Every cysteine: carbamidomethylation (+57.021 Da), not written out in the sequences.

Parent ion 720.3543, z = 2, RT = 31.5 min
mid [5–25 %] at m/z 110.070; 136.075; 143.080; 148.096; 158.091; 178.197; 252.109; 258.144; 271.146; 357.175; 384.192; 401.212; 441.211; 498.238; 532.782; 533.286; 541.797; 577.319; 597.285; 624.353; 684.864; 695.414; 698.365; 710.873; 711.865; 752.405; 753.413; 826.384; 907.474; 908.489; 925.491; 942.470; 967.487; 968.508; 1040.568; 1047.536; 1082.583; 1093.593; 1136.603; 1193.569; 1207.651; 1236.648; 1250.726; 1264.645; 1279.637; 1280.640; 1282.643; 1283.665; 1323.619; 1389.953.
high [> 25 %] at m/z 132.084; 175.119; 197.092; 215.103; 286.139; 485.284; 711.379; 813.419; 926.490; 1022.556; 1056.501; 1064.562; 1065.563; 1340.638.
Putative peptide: (+28.03)-AFHNEAQVNPER [highly likely, 90%]
Elemental formula: C62H94N20O20
Precursor mass error: -0.9 ppm
Matched intensity: 26%
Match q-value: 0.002
Protein: T-complex protein 1 subunit alpha (Tcp1, P11983)
Measured neutral mass: 1438.694 Da
Residues whose order the peaks leave open: A6-Q7, V8-N9, P10-E11
Fragment matches:
- 175.119: y1
- 1340.638: y11
- 1056.501: y9
- 813.419: y7
- 110.070: immonium H
- 1193.569: y10
- 401.212: y3
- 942.470: y8
- 158.091: y1-NH3
- 384.192: y3-NH3
- 597.285: y10++
- 498.238: b4
- 1323.619: y11-NH3
- 826.384: b7

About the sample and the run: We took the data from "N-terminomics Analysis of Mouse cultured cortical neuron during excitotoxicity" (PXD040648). Biological source: Mus musculus. Sample details: strain: C57BL/6; material: primary cortical neurons (embryonic, 7 days in vitro); medium: neurobasal medium with B27; extract: N-terminal peptide enrichment (TAILS); fraction: fraction 2. The enzyme used for digestion was trypsin. The spectra come from LTQ Orbitrap, and fragmentation was by HCD.